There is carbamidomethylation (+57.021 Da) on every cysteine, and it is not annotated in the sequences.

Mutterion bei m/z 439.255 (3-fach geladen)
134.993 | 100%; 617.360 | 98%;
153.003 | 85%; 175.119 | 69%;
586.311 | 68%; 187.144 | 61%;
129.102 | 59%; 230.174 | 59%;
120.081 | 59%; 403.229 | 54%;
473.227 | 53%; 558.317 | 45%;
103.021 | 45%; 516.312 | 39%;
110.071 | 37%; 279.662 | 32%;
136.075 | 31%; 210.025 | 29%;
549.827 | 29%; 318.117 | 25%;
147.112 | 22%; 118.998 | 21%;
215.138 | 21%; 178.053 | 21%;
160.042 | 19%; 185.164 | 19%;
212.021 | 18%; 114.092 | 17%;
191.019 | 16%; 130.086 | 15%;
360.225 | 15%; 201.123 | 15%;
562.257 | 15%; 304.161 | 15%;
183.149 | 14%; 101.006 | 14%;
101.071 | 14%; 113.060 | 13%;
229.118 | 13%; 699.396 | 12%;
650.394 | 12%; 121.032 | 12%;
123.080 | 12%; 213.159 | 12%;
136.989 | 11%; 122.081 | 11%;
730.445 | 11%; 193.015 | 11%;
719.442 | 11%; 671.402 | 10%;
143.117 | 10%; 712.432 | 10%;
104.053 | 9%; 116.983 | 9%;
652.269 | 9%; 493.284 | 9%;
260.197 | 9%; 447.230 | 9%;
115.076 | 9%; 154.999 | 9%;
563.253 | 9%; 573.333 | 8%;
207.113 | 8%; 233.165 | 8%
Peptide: VRGCILTLVER, probability 0.99
Modifications: only the fixed ones
Share of listed intensity explained: 33%
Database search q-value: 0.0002
Species: Mus musculus
Neutral mass: 1314.743 Da
Residues the ladder does not order: V1-C4
Fragment matches:
617.360	y5
175.119	y1
586.311	b5
120.081	b2-NH3++
403.229	y3
473.227	b4
558.317	a5
516.312	y4
304.161	y2
699.396	b6
730.445	y6
671.402	a6
712.432	y6-H2O

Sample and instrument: Sample: Mus musculus. Sample details: strain: C57BL/6; material: testis lysate; treatment: anti-TSSK2 immunoprecipitation; extract: co-immunoprecipitation on Protein G beads. Peptides were produced with trypsin as the protease. MS/MS on Q Exactive HF, fragmentation by HCD.